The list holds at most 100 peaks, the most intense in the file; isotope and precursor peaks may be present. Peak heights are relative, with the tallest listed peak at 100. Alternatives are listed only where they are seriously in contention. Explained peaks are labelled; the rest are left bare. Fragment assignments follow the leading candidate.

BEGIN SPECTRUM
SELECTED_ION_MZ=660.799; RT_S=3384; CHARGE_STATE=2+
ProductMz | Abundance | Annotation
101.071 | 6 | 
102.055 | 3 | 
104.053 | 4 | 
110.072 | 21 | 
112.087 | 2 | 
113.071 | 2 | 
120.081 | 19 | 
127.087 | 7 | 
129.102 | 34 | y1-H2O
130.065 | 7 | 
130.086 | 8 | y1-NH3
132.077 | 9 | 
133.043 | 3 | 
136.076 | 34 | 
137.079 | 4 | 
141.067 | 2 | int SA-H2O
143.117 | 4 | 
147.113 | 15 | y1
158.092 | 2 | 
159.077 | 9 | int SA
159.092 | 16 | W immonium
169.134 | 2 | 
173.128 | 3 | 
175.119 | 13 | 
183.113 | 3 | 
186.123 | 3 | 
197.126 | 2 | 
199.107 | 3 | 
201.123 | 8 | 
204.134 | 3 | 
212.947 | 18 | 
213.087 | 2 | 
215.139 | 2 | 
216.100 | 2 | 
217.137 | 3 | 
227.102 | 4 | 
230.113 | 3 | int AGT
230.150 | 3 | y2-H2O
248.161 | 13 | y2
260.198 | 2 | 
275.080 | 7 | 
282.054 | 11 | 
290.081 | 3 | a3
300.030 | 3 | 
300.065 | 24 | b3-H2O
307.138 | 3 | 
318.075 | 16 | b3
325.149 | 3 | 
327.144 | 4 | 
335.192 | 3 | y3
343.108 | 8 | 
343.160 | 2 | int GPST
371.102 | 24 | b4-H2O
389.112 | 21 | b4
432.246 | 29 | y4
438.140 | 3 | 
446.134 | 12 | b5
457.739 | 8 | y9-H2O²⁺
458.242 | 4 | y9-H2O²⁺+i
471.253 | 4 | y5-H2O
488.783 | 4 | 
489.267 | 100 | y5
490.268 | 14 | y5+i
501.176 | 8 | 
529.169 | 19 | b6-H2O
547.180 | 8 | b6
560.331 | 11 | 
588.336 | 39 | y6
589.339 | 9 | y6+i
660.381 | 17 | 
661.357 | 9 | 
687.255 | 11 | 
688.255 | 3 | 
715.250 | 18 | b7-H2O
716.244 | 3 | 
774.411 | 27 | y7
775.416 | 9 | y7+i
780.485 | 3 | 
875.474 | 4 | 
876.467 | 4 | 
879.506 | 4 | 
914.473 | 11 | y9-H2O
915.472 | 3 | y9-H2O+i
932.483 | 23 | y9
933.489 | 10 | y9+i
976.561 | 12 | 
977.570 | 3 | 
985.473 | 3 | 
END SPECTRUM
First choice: C(pyrocam)SSAGTWVGPSTK (favoured, 70%) or something unlisted (outside chance, 30%)
Neutral mass: 1319.583 Da

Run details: The origin of the sample is Dreissena polymorpha. Cleavage enzyme: trypsin. Instrument | Q Exactive HF.